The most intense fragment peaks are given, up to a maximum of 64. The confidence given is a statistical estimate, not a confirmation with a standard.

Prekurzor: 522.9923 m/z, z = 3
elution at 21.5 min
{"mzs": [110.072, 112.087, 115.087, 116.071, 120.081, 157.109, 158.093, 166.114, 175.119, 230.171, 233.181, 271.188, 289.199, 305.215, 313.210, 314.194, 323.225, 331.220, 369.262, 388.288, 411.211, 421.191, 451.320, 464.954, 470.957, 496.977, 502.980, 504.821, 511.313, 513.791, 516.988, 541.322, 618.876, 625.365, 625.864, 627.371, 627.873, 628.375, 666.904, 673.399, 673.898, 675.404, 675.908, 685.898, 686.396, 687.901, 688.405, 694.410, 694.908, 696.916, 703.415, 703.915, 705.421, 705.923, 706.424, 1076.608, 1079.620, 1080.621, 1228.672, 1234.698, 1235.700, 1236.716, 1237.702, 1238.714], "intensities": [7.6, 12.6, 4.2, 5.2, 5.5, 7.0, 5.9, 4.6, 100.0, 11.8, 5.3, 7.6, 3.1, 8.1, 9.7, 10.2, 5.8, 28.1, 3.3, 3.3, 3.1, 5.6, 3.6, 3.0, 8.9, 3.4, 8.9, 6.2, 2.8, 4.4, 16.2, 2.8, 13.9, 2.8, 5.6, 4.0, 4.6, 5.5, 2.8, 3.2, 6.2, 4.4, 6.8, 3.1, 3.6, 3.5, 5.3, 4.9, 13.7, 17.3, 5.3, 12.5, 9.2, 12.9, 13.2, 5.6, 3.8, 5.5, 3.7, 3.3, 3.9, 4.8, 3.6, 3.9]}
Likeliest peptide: [+304.2071]-K[+304.2071]AAELDRR - very likely
PTMs: a TMTpro tag on the N-terminus and a TMTpro tag on K1 | Elemental formula: C55[13C]14H121N17[15N]4O19 | Monoisotopic mass: 1565.9499 Da | Error: +3.3 ppm | Share of listed intensity explained: 44% | Bonds covered: 4 of 7 | Protein: Secretory carrier-associated membrane protein 1 (SCAMP1, O15126) | Protein positions: 97-104 | Species: Homo sapiens | Neutral mass: 1565.955 Da | Order not shown by the fragments: A2-E4, L5-D6
Labelled peaks: 175.119 y(1), 331.220 y(2), 516.988 precursor-H2O³⁺, 618.876 b(6)²⁺, 112.087 imm R-NH3, 314.194 y(2)-NH3, 313.210 y(2)-H2O, 305.215 intact tag, 157.109 y(1)-H2O, 504.821 b(4)²⁺, 158.093 y(1)-NH3, 166.114 y(2)²⁺, 369.262 b(1)²⁺, 541.322 y(4)-H2O

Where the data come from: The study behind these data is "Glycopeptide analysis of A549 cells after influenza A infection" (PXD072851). Enzyme used for proteolysis: trypsin. Fragmentation method: HCD.